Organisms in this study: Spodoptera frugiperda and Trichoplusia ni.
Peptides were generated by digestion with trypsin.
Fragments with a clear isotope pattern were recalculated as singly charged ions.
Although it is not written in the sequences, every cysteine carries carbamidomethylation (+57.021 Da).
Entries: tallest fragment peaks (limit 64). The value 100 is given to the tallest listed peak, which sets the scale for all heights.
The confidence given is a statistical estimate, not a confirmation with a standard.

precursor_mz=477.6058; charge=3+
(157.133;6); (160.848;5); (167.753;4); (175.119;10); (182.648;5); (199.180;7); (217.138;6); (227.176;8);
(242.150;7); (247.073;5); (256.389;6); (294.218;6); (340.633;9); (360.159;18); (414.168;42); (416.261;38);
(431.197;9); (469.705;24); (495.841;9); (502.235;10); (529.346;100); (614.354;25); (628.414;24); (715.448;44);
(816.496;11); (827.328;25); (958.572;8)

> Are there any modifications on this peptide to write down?
No.

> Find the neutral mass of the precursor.
1429.796 Da, i.e. (m/z − 1.00728) × 3.

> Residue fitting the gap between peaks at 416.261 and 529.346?
The residue matching the gap of 113.085 is leucine or isoleucine (L/I), residue mass 113.084.

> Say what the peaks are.
175.119  y1
242.150  internal-LQ
247.073  internal-DM
360.159  b3
416.261  y3
431.197  internal-DMIA
529.346  y4
628.414  y5
715.448  y6
816.496  y7
958.572  y9

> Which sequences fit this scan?
IDMIAATSVLQIR (almost certain)

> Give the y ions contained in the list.
y1, y3, y4, y5, y6, y7 and y9.